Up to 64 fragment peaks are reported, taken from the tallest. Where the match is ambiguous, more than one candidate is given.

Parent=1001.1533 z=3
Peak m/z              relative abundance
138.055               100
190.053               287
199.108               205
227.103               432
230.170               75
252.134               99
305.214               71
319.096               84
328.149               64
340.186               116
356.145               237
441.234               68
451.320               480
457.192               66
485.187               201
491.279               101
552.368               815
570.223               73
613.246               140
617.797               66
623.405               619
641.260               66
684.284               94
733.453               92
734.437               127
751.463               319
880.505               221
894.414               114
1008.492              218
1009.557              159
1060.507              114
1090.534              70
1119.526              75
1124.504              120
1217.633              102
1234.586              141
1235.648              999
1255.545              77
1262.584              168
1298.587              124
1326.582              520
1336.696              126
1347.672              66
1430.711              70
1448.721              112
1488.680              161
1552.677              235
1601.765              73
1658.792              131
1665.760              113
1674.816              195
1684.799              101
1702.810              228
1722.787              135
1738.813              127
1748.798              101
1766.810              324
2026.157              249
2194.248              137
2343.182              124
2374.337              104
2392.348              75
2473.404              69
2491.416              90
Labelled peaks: 190.053 = b1+, 199.108 = int TP, 227.103 = int EP, 305.214 = tag ion, 319.096 = b2+, 328.149 = int TPE, 340.186 = int PEL, 356.145 = int PEE, 441.234 = int PELT, 451.320 = y1+, 457.192 = int TPEE, 485.187 = int PEEE, 552.368 = y2+, 570.223 = b5-H2O+, 613.246 = int PEEEQ, 623.405 = y3+, 641.260 = b6-H2O+, 684.284 = int PEEEQA, 733.453 = y4-H2O+, 734.437 = y4-NH3+, 751.463 = y4+, 880.505 = y5+, 894.414 = b8-H2O+, 1009.557 = y6+, 1060.507 = b10-CH4SO+, 1124.504 = b10+, 1217.633 = y8-H2O+, 1235.648 = y8+, 1255.545 = b11+, 1262.584 = b12-CH4SO+, 1298.587 = a12+, 1326.582 = b12+, 1336.696 = y9+, 1488.680 = b14-CH4SO+, 1552.677 = b14+, 1601.765 = b15-CH4SO+, 1665.760 = b15+, 1702.810 = b16-CH4SO+, 1738.813 = a16+, 1748.798 = b16-H2O+, 1766.810 = b16+, 2343.182 = y18+
Top hit: [+42.0106]-M[+15.9949]EPATAPRPDMAPELTPEEEQATK[+304.2071]
Match confidence: high
Modifications: acetylation on the N-terminus, oxidation on M1 and a TMTpro tag on K24 | Elemental formula: C121[13C]7H206N30[15N]2O46S2 | Theoretical neutral mass: 3000.4381 Da | Precursor mass error: -0.0 ppm | Share of listed intensity explained: 78% | Cleavages seen: 15 of 23 | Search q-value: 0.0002 | Source protein: Tyrosine-protein phosphatase non-receptor type 9 (Ptpn9, Q641Z2) | Neutral mass: 3000.438 Da | Residues whose order the peaks leave open: P3-A6, P7-D10, P13-E14, P17-E18

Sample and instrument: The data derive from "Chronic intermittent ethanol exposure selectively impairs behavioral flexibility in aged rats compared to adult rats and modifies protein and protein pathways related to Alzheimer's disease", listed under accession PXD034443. The sample was obtained from Rattus norvegicus. Sample details: material: hippocampus; time: young adult (8 weeks old at start); tmt mix: ethanol gavage and water gavage rats; fraction: 1. Proteins were subjected to digestion with trypsin. Recorded on Q Exactive HF.